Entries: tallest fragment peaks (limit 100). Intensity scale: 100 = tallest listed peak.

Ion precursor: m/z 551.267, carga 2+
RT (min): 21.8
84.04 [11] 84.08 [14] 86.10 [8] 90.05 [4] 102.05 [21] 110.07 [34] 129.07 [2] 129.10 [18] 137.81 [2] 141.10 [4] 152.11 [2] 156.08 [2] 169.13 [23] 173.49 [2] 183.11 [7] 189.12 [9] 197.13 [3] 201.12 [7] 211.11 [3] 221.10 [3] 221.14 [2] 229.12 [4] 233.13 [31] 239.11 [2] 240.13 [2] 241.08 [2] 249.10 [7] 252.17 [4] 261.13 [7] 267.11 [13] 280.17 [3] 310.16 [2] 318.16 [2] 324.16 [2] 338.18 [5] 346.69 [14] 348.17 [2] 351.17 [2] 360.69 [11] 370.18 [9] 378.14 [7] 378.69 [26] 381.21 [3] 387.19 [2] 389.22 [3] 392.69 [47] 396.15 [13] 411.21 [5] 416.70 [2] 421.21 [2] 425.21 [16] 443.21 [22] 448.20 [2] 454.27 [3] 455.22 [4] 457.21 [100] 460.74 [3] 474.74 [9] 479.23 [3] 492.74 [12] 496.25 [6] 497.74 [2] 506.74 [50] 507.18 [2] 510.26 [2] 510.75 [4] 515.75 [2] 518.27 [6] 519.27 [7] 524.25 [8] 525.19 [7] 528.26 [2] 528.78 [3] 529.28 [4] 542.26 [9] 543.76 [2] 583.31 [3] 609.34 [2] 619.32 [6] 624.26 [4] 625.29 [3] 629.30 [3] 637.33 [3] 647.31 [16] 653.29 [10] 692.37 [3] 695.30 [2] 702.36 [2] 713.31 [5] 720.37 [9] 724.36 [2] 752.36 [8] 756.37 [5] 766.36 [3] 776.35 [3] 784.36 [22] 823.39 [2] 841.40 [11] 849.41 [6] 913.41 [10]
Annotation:
b7(2+)	457.21
b8(2+)	506.74
b6(2+)	392.69
imm(H)	110.07
a2	233.13
b6	784.36
imm(E)	102.05
b5	647.31
imm(K-NH3)	84.08
internal-EEH	396.15
internal-EH	267.11
imm(E-H2O)	84.04
y7	841.40
b7	913.41
b6-CH4SO	720.37
y2	189.12
parent-H2O(2+)	542.26
internal-KEEH	524.25
imm(L/I)	86.10
internal-EV-CO	201.12
internal-EEH-H2O	378.14
internal-EH-H2O	249.10
parent-CH4SO(2+)	519.27
internal-EEHE	525.19
b2	261.13
b4	518.27
b7-CH4SO	849.41
a6	756.37
y6	713.31
y4	455.22
internal-EV	229.12
y1	90.05
b4-CH4SO	454.27
b2-CH4SO	197.13
b3	389.22
b5-CH4SO	583.31
internal-EV-H2O	211.11
b6-H2O	766.36
b5-H2O	629.30
internal-EH-CO	239.11
b7-H2O(2+)	448.20
internal-KEE	387.19
y7-H2O	823.39
b5(2+)	324.16
y6-H2O	695.30
y3	318.16
b8-H2O(2+)	497.74
y7(2+)	421.21
Top candidate: M[+15.9949]LKEEHEVA - 0.99
PTMs: oxidation on M1
Share of listed intensity explained: 65%
Cleavages seen: 7 of 8
Protein: Interferon-induced transmembrane protein 3 (IFITM3, Q01628)
Residues whose order the peaks leave open: M1-L2

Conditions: The specimen is from Homo sapiens. Recorded for this sample: run type: fraction series; strain: SK-N-MC expressing HLA-A*02:01; material: cells; health: Ewing sarcoma; treatment: interferon gamma; dose: 100 IU/mL; time: 24 h; extract: HLA class I peptides (bb7.2 immunoprecipitation); fraction: 10. Digestion: none; peptides measured without protease treatment. Fragmentation was carried out by HCD, with Orbitrap Fusion as the instrument.